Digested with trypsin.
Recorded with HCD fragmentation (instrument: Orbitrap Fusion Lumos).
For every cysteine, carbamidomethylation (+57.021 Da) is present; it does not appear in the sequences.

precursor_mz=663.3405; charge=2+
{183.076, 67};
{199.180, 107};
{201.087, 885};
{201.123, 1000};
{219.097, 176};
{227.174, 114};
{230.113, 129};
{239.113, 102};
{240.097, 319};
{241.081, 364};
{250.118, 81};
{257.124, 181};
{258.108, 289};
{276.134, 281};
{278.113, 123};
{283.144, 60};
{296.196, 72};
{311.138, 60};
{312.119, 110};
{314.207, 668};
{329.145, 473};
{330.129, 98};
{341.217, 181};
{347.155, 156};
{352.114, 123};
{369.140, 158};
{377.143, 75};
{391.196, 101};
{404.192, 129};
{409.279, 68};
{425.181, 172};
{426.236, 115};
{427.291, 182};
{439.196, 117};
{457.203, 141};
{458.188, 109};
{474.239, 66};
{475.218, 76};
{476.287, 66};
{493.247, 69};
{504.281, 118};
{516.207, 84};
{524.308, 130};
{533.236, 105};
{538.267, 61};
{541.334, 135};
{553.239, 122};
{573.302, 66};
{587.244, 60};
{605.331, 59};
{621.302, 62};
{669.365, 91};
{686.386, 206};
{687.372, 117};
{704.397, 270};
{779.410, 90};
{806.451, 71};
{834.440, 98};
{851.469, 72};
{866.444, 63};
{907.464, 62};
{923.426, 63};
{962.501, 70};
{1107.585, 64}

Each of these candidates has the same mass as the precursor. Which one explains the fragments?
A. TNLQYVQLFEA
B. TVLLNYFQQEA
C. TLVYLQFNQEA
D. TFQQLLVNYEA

TVLLNYFQQEA, choice B. The b and y ion matches total 2 for A, 10 for B, 4 for C and 2 for D.

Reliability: 99%
Peak labels: 219.097: y2; 347.155: y3; 475.218: y4; 201.123: b2; 314.207: b3; 427.291: b4; 541.334: b5; 704.397: b6; 851.469: b7; 1107.585: b9; 201.087: y2-H2O; 329.145: y3-H2O; 330.129: y3-NH3; 457.203: y4-H2O; 458.188: y4-NH3; 296.196: b3-H2O; 409.279: b4-H2O; 524.308: b5-NH3; 686.386: b6-H2O; 687.372: b6-NH3; 834.440: b7-NH3; 962.501: b8-NH3; 199.180: internal LL-CO; 227.174: internal LL; 230.113: internal QE-CO; 240.097: internal QE-H2O; 250.118: internal NY-CO; 257.124: internal QQ; 258.108: internal QE; 276.134: internal FQ; 278.113: internal NY; 283.144: internal YF-CO; 311.138: internal YF; 341.217: internal LLN; 391.196: internal LNY; 404.192: internal FQQ; 425.181: internal NYF; 439.196: internal YFQ; 504.281: internal LLNY; 533.236: internal FQQE; 538.267: internal LNYF; 553.239: internal NYFQ